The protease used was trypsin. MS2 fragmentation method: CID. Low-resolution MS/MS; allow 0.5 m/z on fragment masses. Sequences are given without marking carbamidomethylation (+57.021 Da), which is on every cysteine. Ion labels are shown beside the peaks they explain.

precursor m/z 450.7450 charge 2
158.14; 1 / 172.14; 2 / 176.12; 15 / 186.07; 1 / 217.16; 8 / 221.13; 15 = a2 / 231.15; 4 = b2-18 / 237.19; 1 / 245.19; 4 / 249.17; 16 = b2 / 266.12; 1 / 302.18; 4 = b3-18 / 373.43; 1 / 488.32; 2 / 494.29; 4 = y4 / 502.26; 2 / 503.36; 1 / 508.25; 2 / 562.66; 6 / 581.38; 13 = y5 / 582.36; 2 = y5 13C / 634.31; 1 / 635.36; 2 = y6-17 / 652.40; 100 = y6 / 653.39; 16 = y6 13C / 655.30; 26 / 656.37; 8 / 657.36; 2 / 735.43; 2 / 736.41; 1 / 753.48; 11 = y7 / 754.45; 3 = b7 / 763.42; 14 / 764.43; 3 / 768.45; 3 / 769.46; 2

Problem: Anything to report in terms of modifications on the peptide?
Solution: No, there is none to report.

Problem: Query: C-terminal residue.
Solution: Lysine, written K.

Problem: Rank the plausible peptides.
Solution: FTASFSIK (99%)

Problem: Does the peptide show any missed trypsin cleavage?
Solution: No missed cleavages.